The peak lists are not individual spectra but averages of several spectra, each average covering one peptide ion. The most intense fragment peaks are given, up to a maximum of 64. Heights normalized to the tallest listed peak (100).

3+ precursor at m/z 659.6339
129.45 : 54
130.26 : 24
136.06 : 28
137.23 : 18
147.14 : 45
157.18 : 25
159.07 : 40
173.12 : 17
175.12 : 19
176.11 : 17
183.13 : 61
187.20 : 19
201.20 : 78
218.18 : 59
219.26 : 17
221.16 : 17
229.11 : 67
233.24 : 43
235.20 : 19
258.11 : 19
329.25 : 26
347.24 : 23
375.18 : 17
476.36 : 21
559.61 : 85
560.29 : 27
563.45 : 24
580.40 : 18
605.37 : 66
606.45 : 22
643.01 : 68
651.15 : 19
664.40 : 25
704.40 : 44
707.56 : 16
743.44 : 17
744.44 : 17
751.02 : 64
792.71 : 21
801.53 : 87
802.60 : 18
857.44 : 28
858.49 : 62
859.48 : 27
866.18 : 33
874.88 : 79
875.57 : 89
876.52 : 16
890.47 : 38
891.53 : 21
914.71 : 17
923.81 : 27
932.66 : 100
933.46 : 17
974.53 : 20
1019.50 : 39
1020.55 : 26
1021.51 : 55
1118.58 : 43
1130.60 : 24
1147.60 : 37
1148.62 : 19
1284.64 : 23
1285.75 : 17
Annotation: y1 +K (147.14); y2 +A (218.18); y3 +E (347.24); y4 +E (476.36); y5 +E (605.37); y6 +V (704.40); y7 +W (890.47); y8 +E (1019.50); y9 +Q (1147.60); y10 +H (1284.64); y10++ (643.01); y11++ +E (707.56); y12++ +S (751.02); y13++ +T (801.53); y14++ +F (874.88); y15++ +D (932.66); b2 +LD (229.11); y3-H2O (329.25); a2 (201.20); imm(W) (159.07); y5 M+1 (606.45); y7 M+1 (891.53); y8 M+1 (1020.55); y9 M+1 (1148.62); y10 M+1 (1285.75)
Peptide: LDFTSEHQEWVEEEAK [0.99]
Mods: none
Intensity explained: 50%
Cleavages seen: 15 of 15
Order taken from the database: none

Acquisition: Taxonomy: Zea mays. Fragmentation = HCD. Low-resolution MS/MS; allow 0.5 m/z on fragment masses.